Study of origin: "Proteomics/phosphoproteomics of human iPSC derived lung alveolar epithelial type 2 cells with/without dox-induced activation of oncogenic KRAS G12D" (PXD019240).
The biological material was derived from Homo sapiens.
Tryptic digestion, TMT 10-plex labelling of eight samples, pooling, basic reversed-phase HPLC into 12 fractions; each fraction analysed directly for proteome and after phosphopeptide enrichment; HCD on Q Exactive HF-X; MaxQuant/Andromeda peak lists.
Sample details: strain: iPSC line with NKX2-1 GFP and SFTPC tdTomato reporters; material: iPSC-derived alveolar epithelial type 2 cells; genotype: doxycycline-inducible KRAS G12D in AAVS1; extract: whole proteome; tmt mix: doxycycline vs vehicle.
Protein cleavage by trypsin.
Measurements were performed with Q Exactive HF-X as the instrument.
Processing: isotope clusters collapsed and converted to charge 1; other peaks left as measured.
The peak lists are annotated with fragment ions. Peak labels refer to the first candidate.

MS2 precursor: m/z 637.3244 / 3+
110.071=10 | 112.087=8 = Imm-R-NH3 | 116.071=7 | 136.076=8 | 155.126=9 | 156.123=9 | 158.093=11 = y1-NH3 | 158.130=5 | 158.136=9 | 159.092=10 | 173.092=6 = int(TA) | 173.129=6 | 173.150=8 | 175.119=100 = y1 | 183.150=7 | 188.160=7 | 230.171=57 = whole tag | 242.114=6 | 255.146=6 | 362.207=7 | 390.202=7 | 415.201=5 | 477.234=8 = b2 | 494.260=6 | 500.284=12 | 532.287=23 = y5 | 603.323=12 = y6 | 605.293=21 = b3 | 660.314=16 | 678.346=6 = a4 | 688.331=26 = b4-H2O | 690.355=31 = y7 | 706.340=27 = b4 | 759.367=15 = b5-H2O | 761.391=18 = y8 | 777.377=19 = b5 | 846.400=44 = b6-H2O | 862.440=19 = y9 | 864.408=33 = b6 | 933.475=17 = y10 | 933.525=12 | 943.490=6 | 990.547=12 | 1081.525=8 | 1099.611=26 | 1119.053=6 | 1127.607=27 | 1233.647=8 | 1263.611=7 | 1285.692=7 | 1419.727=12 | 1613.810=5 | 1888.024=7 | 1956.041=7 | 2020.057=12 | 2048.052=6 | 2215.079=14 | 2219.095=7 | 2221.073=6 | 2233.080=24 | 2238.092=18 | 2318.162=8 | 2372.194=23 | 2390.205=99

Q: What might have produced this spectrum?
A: [TMT6plex]-SC[Carbamidomethyl]QTASIATASASAQAR, 99%

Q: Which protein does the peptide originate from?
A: Cytoplasmic dynein 2 intermediate chain 2 (DYNC2I2, Q96EX3), residues 64 to 80.

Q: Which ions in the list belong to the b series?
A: b2, b3, b4, b5 and b6.

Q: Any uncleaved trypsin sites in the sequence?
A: The peptide contains none.

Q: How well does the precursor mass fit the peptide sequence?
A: The theoretical value, m/z 637.3248, yields a relative error of -0.7 ppm.